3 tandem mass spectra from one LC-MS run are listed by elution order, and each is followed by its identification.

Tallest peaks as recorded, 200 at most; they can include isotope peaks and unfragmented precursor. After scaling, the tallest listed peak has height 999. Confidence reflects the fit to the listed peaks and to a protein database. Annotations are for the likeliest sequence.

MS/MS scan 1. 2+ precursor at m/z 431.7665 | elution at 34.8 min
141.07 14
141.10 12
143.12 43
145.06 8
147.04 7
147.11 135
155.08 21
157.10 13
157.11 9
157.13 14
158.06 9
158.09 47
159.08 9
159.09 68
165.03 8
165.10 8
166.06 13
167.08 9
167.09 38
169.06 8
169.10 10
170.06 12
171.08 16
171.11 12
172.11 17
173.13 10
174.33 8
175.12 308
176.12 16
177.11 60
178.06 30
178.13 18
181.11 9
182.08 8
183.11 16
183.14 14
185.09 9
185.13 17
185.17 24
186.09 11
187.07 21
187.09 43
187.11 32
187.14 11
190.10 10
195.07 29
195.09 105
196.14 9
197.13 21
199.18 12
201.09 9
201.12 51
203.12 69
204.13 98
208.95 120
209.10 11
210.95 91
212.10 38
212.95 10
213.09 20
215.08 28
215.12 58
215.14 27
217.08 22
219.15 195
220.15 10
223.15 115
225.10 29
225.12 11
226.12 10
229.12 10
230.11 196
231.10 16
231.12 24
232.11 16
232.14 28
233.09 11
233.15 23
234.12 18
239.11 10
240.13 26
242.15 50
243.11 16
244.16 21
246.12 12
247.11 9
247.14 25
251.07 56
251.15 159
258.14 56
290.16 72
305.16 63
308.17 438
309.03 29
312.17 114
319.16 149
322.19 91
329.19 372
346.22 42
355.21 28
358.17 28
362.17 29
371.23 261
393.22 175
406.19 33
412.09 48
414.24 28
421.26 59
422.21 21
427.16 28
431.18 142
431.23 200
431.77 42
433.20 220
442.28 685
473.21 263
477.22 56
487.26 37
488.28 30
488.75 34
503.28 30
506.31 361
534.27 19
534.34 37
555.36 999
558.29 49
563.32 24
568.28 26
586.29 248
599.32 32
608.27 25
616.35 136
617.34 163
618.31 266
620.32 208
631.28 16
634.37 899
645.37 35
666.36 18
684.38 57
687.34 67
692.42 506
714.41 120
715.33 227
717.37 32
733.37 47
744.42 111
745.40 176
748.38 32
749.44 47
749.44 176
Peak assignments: 175.12 (y1) | 232.14 (y2) | 329.19 (y3) | 442.28 (y4) | 555.36 (y5) | 692.42 (y6) | 749.44 (y7) | 171.11 (b2) | 308.17 (b3) | 534.34 (b5) | 157.11 (y1-H2O) | 158.09 (y1-NH3) | 312.17 (y3-NH3) | 290.16 (b3-H2O) | 143.12 (a2) | 431.77 (prec++) | 176.12 (y1 isotope)
ID: LGHLLPGR
Match probability: 0.99
Mass error: -0.0 ppm | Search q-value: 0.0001

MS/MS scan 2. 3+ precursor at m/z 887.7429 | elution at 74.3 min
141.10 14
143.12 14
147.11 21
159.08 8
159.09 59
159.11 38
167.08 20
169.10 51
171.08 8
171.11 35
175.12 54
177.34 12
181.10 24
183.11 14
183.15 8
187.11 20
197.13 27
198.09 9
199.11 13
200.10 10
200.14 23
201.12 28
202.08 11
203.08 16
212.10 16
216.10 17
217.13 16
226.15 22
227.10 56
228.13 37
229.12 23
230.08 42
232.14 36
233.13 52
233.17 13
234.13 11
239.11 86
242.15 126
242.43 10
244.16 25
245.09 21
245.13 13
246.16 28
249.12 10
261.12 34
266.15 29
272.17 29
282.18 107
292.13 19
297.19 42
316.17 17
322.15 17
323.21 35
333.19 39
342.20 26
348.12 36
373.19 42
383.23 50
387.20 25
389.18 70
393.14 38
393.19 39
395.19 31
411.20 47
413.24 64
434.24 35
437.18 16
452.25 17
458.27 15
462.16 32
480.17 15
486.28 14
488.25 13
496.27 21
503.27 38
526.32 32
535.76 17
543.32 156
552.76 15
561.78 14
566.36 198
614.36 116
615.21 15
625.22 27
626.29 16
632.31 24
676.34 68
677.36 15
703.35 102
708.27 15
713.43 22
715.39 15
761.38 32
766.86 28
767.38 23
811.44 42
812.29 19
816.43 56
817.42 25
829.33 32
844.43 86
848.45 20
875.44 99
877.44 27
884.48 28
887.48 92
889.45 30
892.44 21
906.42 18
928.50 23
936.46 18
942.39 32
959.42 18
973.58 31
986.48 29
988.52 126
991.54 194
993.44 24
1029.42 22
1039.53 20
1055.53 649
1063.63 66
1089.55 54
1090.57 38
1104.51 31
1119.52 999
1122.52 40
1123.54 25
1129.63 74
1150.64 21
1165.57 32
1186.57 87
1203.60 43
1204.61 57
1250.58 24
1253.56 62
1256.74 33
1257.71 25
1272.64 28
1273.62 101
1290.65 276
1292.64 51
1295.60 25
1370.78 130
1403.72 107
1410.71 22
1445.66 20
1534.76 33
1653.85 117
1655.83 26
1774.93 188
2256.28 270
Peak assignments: 175.12 (y1) | 232.14 (y2) | 333.19 (y3) | 543.32 (y5) | 614.36 (y6) | 875.44 (y8) | 1119.52 (y10) | 1250.58 (y11) | 230.08 (b2) | 393.14 (b3) | 480.17 (b4) | 829.33 (b6) | 942.39 (b7) | 1029.42 (b8) | 811.44 (y8-CH4SO) | 1055.53 (y10-CH4SO) | 1186.57 (y11-CH4SO) | 1655.83 (y16-CH4SO) | 462.16 (b4-H2O) | 625.22 (b5-H2O) | 812.29 (b6-NH3) | 202.08 (a2) | 282.18 (internal-PAL) | 316.17 (internal-ALM) | 383.23 (internal-TPAL) | 387.20 (internal-WLS) | 437.18 (internal-SYW) | 159.09 (W immonium)
ID: NDYSYWLSTPALMPM[Oxidation]NM[Oxidation]APITGR
Match probability: 0.99
Mass error: -0.2 ppm | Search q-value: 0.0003

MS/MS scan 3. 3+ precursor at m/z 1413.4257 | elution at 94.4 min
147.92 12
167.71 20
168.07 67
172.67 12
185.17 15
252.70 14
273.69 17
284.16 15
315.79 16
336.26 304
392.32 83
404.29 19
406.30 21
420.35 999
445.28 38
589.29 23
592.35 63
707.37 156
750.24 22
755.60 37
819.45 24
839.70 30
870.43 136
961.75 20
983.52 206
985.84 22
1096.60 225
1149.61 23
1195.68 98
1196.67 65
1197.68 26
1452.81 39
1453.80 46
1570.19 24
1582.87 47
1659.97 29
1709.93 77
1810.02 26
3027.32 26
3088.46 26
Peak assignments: 445.28 (y5) | 592.35 (y6) | 707.37 (y7) | 870.43 (y8) | 983.52 (y9) | 1096.60 (y10) | 1195.68 (y11) | 1452.81 (y14) | 1709.93 (y16) | 819.45 (b8) | 589.29 (b6-H2O) | 185.17 (a2)
ID: LVSYSGVLFFLKQQSQFLC[Carbamidomethyl]LAVQEGSLVLLYDFGAGLK
Match probability: 0.90
Mass error: +0.4 ppm | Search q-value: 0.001

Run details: Sample organism: Homo sapiens. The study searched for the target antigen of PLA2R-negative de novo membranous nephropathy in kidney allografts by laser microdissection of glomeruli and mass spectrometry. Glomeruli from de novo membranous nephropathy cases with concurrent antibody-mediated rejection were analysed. Sample details: material: kidney allograft glomeruli (laser-microdissected, FFPE). Enzyme: trypsin. Analysis was carried out on Q Exactive.